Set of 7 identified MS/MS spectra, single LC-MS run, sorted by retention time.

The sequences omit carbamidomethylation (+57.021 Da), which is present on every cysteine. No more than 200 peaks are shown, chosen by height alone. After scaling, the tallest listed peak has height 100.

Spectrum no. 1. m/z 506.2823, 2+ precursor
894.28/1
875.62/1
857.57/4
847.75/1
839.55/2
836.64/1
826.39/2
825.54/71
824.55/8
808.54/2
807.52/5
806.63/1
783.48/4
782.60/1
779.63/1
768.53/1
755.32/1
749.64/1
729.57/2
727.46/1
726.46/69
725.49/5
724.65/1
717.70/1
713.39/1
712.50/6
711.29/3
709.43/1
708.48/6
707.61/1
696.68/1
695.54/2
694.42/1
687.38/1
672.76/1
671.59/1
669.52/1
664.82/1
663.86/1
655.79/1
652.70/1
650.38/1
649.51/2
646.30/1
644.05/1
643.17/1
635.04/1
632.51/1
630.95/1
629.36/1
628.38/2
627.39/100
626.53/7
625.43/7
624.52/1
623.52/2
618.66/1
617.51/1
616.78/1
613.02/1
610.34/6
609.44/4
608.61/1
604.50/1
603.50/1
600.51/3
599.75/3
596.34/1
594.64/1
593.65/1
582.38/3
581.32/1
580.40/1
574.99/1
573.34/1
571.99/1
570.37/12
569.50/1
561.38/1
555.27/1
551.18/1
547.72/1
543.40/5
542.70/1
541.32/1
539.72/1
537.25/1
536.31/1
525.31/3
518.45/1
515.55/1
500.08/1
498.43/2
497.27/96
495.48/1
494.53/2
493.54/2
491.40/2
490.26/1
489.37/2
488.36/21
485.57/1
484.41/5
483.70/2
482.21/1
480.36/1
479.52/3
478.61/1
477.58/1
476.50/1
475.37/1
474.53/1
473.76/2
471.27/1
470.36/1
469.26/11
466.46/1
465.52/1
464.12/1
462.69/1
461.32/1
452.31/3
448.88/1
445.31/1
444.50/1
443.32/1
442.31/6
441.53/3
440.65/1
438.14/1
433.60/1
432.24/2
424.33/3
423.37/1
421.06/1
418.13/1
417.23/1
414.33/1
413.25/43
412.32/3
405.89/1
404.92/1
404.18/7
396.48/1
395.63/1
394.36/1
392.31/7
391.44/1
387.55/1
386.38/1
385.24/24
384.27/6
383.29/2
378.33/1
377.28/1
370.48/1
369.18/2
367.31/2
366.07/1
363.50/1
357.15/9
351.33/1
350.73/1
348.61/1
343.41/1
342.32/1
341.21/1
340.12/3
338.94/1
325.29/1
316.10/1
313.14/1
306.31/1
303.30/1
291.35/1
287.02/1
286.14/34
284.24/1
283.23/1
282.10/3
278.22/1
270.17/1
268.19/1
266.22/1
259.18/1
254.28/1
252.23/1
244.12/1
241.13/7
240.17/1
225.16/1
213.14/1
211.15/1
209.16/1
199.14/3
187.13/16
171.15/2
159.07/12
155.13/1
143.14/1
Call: SVVVGTGEQK[+8.0142] [99%]
Chemical formula: C36[13C]6H74N10[15N]2O16; Explained intensity: 71%; Protein match: FeS assembly protein SufD (sufD, A0A0H3KFA1); Organism: Staphylococcus aureus
Annotated peaks: 627.39 y6, 497.27 precursor-H2O++, 825.54 y8, 726.46 y7, 413.25 y8++, 286.14 b3, 385.24 b4, 187.13 b2, 159.07 a2, 570.37 y5, 469.26 y4, 357.15 a4, 610.34 y6-NH3, 442.31 b5, 708.48 y7-H2O, 807.52 y8-H2O, 543.40 b6, 609.44 y6-H2O, 857.57 b9, 412.32 y3, 582.38 b7-H2O, 600.51 b7, 525.31 b6-H2O, 424.33 b5-H2O, 452.31 y4-NH3, 367.31 b4-H2O, 826.39 y8 iso1, 729.57 b8, 808.54 y8-H2O iso1, 628.38 y6 iso1, 470.36 y4 iso1, 727.46 y7 iso1, 443.32 b5 iso1, 709.43 y7-H2O iso1, 386.38 b4 iso1

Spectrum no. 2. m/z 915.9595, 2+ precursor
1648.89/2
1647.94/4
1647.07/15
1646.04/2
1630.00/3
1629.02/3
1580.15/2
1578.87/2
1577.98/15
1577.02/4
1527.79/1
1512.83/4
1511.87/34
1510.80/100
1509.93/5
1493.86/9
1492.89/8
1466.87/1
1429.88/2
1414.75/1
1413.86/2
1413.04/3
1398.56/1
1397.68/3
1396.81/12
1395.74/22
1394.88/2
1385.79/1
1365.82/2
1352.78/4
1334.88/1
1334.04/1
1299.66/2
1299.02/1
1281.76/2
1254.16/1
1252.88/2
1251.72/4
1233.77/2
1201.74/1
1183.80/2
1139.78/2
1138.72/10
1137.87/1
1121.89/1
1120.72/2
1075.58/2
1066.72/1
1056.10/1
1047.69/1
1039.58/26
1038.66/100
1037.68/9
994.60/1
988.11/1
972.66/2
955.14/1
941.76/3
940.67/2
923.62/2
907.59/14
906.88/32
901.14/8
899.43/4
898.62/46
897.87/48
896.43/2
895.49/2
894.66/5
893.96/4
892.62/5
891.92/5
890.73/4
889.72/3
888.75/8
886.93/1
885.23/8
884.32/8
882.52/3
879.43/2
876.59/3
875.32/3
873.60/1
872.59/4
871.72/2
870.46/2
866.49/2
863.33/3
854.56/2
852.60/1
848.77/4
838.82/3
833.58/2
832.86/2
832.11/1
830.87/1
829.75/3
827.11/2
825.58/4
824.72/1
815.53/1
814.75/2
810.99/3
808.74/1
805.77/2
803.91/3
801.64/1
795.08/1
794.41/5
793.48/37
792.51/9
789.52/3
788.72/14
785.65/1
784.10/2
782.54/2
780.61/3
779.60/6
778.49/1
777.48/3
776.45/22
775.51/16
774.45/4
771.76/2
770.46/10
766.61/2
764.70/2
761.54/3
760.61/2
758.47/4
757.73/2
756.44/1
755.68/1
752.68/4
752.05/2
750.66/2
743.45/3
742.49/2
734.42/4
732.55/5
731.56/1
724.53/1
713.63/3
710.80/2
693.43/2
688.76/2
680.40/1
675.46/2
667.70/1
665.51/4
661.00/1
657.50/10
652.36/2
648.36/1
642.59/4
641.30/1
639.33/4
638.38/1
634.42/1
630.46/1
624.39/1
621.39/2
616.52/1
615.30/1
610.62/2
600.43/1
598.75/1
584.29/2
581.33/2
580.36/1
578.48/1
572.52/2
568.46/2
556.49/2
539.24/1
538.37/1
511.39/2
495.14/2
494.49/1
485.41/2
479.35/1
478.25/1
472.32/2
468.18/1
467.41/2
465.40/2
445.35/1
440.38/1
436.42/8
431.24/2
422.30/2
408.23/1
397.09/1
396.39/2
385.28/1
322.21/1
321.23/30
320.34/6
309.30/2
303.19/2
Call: SR[+10.0083]PQTIVMDQNDDK[+8.0142]R[+10.0083] [99%]
Chemical formula: C54[13C]18H123N15[15N]10O27S; Explained intensity: 51%; Protein match: NERD domain-containing protein (NWMN_1679, A0A0H3K8W5); Organism: Staphylococcus aureus
Annotated peaks: 1038.66 b9, 1510.80 b13, 793.48 y6, 1511.87 b13 iso1, 906.88 precursor-H2O++, 321.23 y2, 1039.58 y8, 1395.74 b12, 776.45 y6-NH3, 775.51 b7-NH3 or y6-H2O, 1577.98 y13, 1647.07 b14, 1396.81 b12 iso1, 1138.72 y9, 792.51 b7, 1493.86 b13-NH3, 436.42 y3, 794.41 y6 iso1, 1352.78 y11, 1647.94 b14 iso1, 872.59 y14++, 1251.72 y10, 777.48 y6-NH3 iso1, 923.62 b8, 1233.77 y10-H2O, 1120.72 y9-H2O, 1252.88 y10 iso1, 675.46 b6-H2O, 693.43 b6, 1139.78 y9 iso1, 1578.87 y13 iso1, 1121.89 y9-H2O iso1

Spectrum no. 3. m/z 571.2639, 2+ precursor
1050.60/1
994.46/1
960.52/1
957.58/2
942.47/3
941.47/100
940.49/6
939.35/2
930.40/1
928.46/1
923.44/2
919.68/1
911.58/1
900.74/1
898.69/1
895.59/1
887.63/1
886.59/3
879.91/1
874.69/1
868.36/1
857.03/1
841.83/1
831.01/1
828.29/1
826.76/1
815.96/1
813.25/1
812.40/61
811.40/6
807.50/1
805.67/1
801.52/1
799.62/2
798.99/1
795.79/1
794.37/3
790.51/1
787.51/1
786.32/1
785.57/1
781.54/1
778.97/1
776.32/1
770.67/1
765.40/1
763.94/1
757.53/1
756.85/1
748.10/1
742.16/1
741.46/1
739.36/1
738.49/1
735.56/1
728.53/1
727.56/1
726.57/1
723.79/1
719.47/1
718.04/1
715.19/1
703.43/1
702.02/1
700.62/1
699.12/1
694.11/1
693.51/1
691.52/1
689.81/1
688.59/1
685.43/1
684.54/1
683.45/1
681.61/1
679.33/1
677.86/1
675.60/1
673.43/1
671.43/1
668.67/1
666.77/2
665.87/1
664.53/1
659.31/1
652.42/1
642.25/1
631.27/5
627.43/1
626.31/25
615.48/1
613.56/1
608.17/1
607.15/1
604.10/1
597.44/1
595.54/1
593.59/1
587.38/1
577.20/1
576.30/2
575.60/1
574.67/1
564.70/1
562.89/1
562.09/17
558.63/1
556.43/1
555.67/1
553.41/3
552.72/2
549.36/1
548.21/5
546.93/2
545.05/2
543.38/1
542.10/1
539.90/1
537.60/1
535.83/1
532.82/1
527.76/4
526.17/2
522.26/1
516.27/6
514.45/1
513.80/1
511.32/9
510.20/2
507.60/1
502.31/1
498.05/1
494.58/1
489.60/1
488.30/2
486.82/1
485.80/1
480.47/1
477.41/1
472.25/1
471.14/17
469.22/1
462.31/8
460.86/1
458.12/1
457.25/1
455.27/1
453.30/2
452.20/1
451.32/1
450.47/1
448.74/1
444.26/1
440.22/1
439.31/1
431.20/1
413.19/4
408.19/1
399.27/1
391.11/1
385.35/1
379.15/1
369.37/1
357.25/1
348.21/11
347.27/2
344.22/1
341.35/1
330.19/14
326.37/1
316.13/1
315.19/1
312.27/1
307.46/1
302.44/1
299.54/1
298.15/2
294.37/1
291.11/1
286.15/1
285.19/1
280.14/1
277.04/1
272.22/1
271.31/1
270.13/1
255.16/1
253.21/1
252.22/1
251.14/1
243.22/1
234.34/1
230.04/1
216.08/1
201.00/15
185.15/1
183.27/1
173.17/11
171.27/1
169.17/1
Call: SIEWDYYR[+10.0083] [99%]
Chemical formula: C47[13C]6H70N8[15N]4O16; Explained intensity: 72%
Annotated peaks: 941.47 y6, 812.40 y5, 626.31 y4, 562.09 precursor-H2O++, 471.14 y6++, 201.00 b2, 330.19 b3, 348.21 y2, 173.17 a2, 511.32 y3, 462.31 y6-H2O++, 940.49 b7-NH3, 516.27 b4, 631.27 b5, 527.76 y7++, 942.47 y6 iso1, 957.58 b7, 813.25 y5 iso1, 627.43 y4 iso1

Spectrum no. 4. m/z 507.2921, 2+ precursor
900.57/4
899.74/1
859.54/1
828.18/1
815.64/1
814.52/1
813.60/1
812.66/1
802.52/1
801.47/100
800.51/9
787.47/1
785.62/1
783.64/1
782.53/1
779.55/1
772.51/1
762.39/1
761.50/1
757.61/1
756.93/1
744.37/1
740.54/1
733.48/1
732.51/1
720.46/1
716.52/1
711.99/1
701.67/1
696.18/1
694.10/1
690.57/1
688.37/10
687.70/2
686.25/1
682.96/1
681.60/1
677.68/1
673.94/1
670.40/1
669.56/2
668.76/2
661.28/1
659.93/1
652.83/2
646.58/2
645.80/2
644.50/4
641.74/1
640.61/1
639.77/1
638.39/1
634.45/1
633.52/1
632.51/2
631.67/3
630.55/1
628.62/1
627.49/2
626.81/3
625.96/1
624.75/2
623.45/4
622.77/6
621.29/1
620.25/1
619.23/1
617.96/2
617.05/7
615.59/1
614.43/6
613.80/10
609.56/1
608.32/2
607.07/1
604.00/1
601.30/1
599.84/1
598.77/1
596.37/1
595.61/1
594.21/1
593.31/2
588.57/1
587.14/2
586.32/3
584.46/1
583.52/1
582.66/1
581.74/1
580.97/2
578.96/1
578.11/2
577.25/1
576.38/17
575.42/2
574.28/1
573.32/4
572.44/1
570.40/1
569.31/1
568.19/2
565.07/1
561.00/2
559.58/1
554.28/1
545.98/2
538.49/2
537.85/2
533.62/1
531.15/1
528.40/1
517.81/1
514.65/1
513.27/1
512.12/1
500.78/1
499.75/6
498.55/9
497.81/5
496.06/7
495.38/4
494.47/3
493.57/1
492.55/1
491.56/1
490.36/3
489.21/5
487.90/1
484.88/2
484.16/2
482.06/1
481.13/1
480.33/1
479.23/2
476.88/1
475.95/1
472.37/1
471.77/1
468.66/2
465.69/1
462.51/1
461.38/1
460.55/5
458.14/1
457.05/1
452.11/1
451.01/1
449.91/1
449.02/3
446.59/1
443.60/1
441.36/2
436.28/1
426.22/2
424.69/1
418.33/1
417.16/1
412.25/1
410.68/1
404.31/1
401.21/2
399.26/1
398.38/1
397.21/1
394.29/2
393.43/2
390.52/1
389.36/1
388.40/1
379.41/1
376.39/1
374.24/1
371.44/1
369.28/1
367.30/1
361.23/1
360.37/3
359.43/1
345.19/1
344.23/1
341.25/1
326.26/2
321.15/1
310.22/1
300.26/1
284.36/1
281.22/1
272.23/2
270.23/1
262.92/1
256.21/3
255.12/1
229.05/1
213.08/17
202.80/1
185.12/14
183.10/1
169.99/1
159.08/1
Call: IVIDFGVDK[+8.0142] [99%]
Chemical formula: C41[13C]6H76N8[15N]2O14; Explained intensity: 36%; Protein match: Zinc-containing alcohol dehydrogenase superfamily protein (NWMN_2272, A0A0H3KA68); Organism: Staphylococcus aureus
Annotated peaks: 801.47 y7, 213.08 b2, 185.12 a2, 688.37 y6, 498.55 precursor-H2O++, 900.57 y8, 573.32 y5, 426.22 y4, 802.52 y7 iso1, 574.28 y5 iso1

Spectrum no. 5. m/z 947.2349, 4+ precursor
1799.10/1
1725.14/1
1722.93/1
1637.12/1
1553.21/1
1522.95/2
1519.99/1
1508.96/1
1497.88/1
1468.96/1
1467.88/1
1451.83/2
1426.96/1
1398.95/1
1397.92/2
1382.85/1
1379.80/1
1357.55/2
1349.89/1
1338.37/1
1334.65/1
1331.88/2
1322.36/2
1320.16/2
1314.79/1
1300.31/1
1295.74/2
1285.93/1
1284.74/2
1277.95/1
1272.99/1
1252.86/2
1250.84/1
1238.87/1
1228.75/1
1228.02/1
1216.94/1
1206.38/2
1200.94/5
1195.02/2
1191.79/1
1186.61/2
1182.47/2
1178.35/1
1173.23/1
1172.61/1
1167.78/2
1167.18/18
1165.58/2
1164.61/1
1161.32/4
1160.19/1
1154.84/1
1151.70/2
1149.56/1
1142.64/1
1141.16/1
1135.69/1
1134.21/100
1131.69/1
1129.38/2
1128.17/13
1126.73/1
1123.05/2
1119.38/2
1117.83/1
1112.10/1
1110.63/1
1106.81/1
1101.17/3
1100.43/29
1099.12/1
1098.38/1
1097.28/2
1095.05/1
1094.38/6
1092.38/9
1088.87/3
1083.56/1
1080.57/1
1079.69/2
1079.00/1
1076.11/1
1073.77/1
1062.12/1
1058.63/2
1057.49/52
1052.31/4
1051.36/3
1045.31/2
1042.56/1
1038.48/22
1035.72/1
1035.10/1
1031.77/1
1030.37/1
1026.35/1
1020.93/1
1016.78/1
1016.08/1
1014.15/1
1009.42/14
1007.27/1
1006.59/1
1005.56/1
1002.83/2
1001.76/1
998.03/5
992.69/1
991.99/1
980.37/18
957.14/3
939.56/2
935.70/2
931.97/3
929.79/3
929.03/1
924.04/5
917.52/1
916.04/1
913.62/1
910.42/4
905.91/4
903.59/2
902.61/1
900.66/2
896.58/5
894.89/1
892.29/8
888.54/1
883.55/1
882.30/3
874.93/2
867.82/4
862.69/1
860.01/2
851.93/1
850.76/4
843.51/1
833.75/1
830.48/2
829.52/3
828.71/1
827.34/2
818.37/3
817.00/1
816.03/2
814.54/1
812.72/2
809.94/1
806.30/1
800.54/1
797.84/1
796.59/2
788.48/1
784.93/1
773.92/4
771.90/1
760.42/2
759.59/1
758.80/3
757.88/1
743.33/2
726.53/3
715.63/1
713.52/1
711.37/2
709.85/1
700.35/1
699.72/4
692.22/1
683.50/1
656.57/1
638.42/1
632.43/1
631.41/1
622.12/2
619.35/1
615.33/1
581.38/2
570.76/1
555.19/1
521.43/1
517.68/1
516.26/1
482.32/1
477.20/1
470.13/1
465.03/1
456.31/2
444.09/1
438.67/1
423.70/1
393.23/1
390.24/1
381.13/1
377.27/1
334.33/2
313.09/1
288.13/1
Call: GETVTEGSSSNAYAIK[+8.0142]DGVIYTHPINNYILNGITR[+10.0083] [98%]
Chemical formula: C153[13C]12H259N39[15N]6O56; Explained intensity: 50%; Protein match: D-alanine aminotransferase (dat, P63511); Organism: Staphylococcus aureus
Annotated peaks: 1134.21 y31+++, 1057.49 y29+++, 1100.43 y30+++, 1038.48 y28+++, 980.37 y26+++, 1167.18 y32+++, 1009.42 y27+++, 1128.17 y31-H2O+++, 1092.38 y19++, 773.92 y20+++, 860.01 b17++, 796.59 y7, 1397.92 y12, 1398.95 y12 iso1

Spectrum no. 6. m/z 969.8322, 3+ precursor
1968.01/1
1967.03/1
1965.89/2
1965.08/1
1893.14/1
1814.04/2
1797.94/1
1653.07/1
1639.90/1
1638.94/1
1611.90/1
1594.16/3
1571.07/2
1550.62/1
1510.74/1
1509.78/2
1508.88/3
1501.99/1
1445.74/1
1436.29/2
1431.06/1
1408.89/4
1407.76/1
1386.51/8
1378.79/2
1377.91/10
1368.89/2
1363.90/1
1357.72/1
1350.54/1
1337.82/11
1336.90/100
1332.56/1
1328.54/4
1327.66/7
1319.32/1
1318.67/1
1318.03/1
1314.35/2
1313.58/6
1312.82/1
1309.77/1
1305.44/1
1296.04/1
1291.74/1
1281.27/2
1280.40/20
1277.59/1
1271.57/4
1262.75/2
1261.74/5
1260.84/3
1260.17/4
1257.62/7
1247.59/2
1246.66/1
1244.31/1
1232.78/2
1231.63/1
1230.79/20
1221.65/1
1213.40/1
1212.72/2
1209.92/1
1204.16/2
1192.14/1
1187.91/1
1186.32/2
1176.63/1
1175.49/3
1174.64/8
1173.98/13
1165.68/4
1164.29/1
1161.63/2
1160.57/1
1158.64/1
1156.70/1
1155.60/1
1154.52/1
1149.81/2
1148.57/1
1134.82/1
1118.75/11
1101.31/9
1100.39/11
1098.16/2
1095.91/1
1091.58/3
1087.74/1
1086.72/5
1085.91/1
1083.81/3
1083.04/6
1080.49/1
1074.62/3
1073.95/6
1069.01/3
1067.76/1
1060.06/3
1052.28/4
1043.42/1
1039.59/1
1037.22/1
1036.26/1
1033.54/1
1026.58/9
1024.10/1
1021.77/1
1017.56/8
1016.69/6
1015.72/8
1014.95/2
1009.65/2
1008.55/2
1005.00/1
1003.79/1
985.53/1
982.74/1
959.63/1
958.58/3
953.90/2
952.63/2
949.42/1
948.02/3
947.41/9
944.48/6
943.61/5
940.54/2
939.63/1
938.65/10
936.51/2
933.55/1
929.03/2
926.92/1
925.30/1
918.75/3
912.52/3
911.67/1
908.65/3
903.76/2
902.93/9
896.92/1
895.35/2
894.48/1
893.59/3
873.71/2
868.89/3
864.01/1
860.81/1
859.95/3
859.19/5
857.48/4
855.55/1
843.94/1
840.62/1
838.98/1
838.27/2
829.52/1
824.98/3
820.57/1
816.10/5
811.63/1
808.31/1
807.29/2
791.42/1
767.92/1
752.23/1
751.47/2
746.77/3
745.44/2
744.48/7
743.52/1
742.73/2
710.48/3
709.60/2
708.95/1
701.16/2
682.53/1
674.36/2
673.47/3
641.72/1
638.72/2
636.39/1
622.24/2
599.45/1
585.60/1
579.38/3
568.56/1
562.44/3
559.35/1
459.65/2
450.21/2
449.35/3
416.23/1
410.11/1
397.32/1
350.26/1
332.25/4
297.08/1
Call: HVLVIFPHPDDETFSSAGTLANYIQK[+8.0142] [99%]
Chemical formula: C127[13C]6H199N31[15N]2O40; Explained intensity: 15%; Protein match: Uncharacterized protein (NWMN_0530, A0A0H3KEM8); Organism: Staphylococcus aureus
Annotated peaks: 1173.98 y21++ or y11, 1100.39 y20++, 947.41 b17++, 1015.72 y9, 744.48 y6, 1016.69 y9 iso1, 1086.72 y10, 943.61 b8, 332.25 b3-H2O, 857.48 y7, 449.35 b4, 562.44 b5, 1260.84 y12, 958.58 y8, 1508.88 y14, 673.47 y5, 745.44 y6 iso1, 1509.78 y14 iso1, 1087.74 y10 iso1, 959.63 y8 iso1

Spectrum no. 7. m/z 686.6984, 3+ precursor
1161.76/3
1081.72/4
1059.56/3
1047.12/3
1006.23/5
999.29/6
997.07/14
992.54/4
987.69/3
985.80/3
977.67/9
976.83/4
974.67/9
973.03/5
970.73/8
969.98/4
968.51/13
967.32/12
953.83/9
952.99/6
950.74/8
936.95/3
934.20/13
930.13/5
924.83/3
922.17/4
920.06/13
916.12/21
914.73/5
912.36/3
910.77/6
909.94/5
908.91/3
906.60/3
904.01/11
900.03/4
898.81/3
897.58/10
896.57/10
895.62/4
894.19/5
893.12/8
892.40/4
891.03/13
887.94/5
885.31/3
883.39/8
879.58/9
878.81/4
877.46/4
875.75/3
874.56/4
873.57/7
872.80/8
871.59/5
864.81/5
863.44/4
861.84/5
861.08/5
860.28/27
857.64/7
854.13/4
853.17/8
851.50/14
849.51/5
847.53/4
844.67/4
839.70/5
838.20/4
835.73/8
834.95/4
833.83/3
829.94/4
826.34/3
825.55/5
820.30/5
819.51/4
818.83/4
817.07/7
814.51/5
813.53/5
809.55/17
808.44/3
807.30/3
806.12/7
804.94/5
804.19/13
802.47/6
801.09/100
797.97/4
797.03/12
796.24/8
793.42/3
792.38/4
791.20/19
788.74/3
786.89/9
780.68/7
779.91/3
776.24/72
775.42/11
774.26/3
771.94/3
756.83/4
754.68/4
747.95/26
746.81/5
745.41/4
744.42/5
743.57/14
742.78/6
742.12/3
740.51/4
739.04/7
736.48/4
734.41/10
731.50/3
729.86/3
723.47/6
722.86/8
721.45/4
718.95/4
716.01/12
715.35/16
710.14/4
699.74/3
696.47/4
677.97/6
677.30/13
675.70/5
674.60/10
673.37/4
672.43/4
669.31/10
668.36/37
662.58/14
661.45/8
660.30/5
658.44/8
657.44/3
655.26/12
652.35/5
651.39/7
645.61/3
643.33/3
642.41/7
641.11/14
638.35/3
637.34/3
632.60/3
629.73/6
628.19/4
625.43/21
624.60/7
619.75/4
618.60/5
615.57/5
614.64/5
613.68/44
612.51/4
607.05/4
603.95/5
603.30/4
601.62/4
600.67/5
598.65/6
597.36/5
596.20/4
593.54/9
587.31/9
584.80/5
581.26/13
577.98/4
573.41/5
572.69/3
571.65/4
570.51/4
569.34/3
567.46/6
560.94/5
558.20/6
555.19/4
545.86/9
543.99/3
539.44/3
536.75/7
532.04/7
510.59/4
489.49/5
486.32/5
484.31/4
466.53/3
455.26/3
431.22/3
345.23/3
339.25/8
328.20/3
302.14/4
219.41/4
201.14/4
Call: DTK[+8.0142]DEVLPALAYFTFSPK[+8.0142] [99%]
Chemical formula: C84[13C]12H144N16[15N]4O29; Explained intensity: 14%; Protein match: Uncharacterized protein (NWMN_1123, A0A0H3KFY5); Organism: Staphylococcus aureus
Annotated peaks: 668.36 a6, 625.43 y11++, 809.55 b7, 851.50 b15-H2O++, 581.26 b11++, 968.51 y8, 904.01 b16++, 897.58 y7, 734.41 y6, 587.31 y5, 786.89 b14++ or y14-H2O++, 545.86 b10++, 977.67 b9, 339.25 y3, 486.32 y4, 597.36 b5

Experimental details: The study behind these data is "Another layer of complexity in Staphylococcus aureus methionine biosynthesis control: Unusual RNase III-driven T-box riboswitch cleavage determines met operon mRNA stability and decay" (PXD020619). The sample derives from Staphylococcus aureus subsp. aureus str. Newman. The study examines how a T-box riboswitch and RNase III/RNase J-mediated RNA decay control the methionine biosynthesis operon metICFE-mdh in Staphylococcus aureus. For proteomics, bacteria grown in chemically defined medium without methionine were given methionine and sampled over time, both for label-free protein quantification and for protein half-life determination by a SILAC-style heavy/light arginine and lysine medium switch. Glass-bead lysis, TCEP reduction, iodoacetamide alkylation, tryptic in-solution digest, C18 ZipTip desalting; nanoLC (20 cm C18, 180 min acetonitrile gradient) on Orbitrap Elite/Velos Pro, full scan at 60,000 resolution, top-20 CID MS/MS in ion trap. The proteins had been digested by trypsin. Ion dissociation was performed by CID. The fragment scans are low resolution (about ±0.5 m/z).